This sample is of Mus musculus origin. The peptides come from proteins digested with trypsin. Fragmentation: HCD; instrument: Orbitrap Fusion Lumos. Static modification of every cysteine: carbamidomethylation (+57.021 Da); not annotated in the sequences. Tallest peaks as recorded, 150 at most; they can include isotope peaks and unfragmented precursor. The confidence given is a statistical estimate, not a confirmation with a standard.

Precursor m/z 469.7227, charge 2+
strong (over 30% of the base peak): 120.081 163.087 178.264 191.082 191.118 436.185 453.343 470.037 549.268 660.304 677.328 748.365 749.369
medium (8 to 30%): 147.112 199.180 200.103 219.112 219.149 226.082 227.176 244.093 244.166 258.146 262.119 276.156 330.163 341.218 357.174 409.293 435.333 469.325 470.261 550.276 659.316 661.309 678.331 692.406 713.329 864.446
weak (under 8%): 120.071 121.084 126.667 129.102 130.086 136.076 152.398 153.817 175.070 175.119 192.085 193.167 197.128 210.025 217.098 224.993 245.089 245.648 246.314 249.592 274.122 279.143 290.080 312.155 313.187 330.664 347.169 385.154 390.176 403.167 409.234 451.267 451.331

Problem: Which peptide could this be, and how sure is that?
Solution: [Carbamyl]-FAQLCEK
Conf.: highly likely
Also possible: none

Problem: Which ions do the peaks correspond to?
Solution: immonium F 120.081, immonium F M+1 121.084, y1-H2O 129.102, y1-NH3 130.086, y1 147.112, a1 163.087, b1 191.082, b1 M+1 192.085, internal-AQ 200.103, y2-H2O 258.146, b2 262.119, internal-LC 274.122, y2 276.156, internal-CE 290.080, internal-AQL 313.187, y5-H2O++ 330.163, y5-H2O++ M+1 330.664, internal-LCE-H2O 385.154, b3 390.176, internal-LCE 403.167, y3 436.185, y4 549.268, y4 M+1 550.276, y5-H2O 659.316, y5-NH3 660.304, y5-NH3 M+1 661.309, y5 677.328, y5 M+1 678.331, y6 748.365, y6 M+1 749.369

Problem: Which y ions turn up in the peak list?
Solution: y1, y2, y3, y4, y5 and y6.

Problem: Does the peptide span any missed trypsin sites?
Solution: The peptide contains none.

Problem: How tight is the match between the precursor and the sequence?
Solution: The mass error is -2.0 ppm, as the calculated m/z is 469.7237.

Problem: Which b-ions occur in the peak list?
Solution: b1, b2 and b3.